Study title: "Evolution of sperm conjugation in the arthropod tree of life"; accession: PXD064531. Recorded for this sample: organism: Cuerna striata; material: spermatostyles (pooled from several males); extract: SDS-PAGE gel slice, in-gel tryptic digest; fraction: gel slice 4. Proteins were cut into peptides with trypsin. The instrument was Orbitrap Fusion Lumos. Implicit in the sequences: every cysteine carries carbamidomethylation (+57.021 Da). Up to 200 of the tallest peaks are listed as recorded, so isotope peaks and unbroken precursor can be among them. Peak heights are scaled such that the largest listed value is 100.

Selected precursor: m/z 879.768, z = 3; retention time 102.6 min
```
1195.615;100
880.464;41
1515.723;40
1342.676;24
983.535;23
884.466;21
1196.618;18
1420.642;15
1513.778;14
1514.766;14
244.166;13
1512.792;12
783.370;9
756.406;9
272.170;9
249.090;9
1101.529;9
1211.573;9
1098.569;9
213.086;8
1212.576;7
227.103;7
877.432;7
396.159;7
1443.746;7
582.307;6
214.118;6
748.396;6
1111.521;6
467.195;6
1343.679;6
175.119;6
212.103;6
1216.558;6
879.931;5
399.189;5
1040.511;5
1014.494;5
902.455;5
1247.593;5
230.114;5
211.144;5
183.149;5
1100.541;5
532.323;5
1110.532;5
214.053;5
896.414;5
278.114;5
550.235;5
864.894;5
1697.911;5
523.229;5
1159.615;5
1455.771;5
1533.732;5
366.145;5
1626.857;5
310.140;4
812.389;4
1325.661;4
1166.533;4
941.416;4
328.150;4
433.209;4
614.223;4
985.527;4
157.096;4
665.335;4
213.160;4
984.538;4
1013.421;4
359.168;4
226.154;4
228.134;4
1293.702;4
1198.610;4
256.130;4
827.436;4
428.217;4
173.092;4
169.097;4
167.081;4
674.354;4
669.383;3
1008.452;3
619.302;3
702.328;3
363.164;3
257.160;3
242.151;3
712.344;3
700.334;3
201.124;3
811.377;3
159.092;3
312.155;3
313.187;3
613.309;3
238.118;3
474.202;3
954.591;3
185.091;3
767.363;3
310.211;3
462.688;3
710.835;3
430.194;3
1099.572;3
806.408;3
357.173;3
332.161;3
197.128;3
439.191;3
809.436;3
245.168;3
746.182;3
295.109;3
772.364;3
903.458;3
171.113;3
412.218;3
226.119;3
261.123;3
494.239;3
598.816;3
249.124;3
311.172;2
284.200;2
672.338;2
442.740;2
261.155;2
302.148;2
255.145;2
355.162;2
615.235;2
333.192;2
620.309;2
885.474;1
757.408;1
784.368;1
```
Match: TM(ox)FAM(ox)PETAIGLFPDVGASHFLPR (firm)
Mods: oxidation on M2 and oxidation on M5
Elemental formula: C120H181N29O34S2
Theoretical neutral mass: 2636.2767 Da
Intensity explained: 40%
Bonds covered: 17 of 23
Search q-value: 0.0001
Source protein: 3-hydroxyisobutyryl-CoA hydrolase, mitochondrial (g.31990, A0A1B6H0K1)
Protein positions: 160-183
Residues the ladder does not order: T1-M2, P6-I10, F21-L22
Annotation: 175.119 [y(1)], 185.091 [b(2)-CH4SO], 228.134 [int. VGA], 242.151 [int. AIG], 249.090 [b(2)], 255.145 [y(2)-NH3], 272.170 [y(2)], 310.140 [int. PET-H2O], 312.155 [int. PDV], 328.150 [int. PET], 332.161 [b(3)-CH4SO], 366.145 [int. M(ox)FA], 396.159 [b(3)], 399.189 [int. PETA], 442.740 [y(8)²⁺], 467.195 [b(4)], 532.323 [y(4)], 550.235 [b(5)-CH4SO], 614.223 [b(5)], 669.383 [y(5)], 748.396 [y(14)-NH3²⁺], 756.406 [y(6)], 757.408 [y(6) 13C], 809.436 [y(7)-H2O], 827.436 [y(7)], 884.466 [y(8)], 885.474 [y(8) 13C], 983.535 [y(9)], 984.538 [y(9) 13C], 1098.569 [y(10)], 1099.572 [y(10) 13C], 1195.615 [y(11)], 1196.618 [y(11) 13C], 1325.661 [y(12)-NH3], 1342.676 [y(12)], 1343.679 [y(12) 13C], 1455.771 [y(13)], 1512.792 [y(14)]